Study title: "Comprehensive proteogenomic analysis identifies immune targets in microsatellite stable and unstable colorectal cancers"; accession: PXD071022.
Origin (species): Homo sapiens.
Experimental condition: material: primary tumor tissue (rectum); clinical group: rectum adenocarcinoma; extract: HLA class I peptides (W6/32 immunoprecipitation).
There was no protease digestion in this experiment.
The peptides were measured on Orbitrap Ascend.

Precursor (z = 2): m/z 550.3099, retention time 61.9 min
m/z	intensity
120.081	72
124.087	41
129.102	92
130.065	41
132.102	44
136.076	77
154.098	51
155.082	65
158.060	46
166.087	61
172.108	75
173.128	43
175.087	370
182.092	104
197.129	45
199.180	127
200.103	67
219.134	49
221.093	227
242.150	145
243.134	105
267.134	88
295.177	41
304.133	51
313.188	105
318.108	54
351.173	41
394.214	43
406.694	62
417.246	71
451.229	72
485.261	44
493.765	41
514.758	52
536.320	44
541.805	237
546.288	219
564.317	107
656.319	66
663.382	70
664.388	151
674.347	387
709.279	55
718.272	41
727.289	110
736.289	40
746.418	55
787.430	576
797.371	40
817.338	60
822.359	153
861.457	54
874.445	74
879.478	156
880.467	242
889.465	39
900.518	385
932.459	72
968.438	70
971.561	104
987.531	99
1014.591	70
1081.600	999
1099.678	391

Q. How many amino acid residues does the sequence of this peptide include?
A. The peptide has 9 residues.

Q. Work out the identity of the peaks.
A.
y1 +L: 132.102
y3 +RE: 417.246
y4 +E: 546.288
y5 +Q: 674.347
y6 +L: 787.430
y7 +I: 900.518
y8 +A: 971.561
b2 +QA: 200.103
b3 +I: 313.188
y2-H2O: 243.134
b2-H2O: 182.092
b3-H2O: 295.177
b5-H2O: 536.320
a2: 172.108

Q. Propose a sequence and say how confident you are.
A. QAILQEREL
Est. probability: 99%

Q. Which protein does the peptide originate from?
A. ATP-dependent RNA helicase A (DHX9, Q08211), residues 379 to 387.